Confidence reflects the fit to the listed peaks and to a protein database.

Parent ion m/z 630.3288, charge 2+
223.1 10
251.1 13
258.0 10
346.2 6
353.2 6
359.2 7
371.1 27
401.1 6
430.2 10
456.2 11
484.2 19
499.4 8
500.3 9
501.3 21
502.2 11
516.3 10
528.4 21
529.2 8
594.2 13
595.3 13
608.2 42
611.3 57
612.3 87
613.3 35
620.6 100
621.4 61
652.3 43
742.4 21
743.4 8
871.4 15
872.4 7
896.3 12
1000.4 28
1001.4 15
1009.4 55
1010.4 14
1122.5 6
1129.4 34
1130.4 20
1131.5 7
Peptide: HIIEDPC(+57.02)TLR(+6.02) - 99%
Calculated mass: 1258.6435 Da; Explained intensity: 23%; Cleavages seen: 5 of 9; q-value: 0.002; Residues whose order the peaks leave open: E4-D5, C7-R10
Identified fragments: 223.1 a2, 251.1 b2, 346.2 b3-H2O, 353.2 b6++, 608.2 b5, 652.3 y5, 896.3 y7, 1009.4 y8, 1010.4 y8 M+1, 1122.5 y9

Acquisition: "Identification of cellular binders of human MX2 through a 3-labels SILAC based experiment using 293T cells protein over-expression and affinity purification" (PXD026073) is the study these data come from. Source organism: Homo sapiens. The study searches for cellular proteins that bind the interferon-induced antiviral protein MX2 in human 293T cells. Tagged MX2, MX1, the MX2 R11-13A mutant, GFP or GFP fused to the MX2 amino-terminal domain, or empty vector were over-expressed in cells labelled by 3-plex SILAC, affinity purified, pooled and compared by binding protein ratios. The sample: strain: 293T; material: cell lysate; extract: streptavidin affinity purification. The protein sample was treated with trypsin for digestion. MS/MS acquired on LTQ Orbitrap Velos. MS2 resolution: low (0.5 m/z tolerance).